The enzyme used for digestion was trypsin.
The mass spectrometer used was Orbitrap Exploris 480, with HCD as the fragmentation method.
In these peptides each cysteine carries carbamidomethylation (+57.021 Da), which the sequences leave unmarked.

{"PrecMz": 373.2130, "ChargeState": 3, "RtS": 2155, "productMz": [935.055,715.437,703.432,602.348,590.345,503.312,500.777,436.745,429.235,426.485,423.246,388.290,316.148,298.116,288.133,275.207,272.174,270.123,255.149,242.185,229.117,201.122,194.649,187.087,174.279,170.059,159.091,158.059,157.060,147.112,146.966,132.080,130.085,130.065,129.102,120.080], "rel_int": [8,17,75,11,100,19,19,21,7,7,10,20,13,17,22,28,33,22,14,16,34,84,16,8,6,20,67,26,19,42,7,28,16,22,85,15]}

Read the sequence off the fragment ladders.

The 3+ precursor at m/z 373.2130 corresponds to a neutral mass of 1116.617 Da.

In the y series, reading runs from the C-terminus and begins at water plus a proton (19.018):
y1 147.112: +128.094 = K
y2 275.207: +128.095 = K
y3 388.290: +113.083 = L/I
y4 503.312: +115.022 = D
y5 590.345: +87.033 = S
y6 703.432: +113.087 = L/I
What remains between the final y ion and the whole peptide (MH+)? 414.19 = residues left unassigned

Putting the steps together: {414.19}LSDLKK. This is not a full sequence. I and L are not distinguished.

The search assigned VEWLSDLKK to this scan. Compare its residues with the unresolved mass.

Gap 414.19 -> VEW (414.190)
Its calculated mass is 1116.618 Da, and the precursor gives 1116.617.

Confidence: 99%
Fragment matches:
590.35  y5
129.10  y1-H2O
201.12  a2
703.43  y6
159.09  Imm-W
147.11  y1
229.12  b2
275.21  y2
436.75  y7-NH3^2
388.29  y3
500.78  y8-H2O^2
503.31  y4
130.09  y1-NH3
242.19  internal LK
194.65  y3^2
316.15  internal LSD
429.24  internal LSDL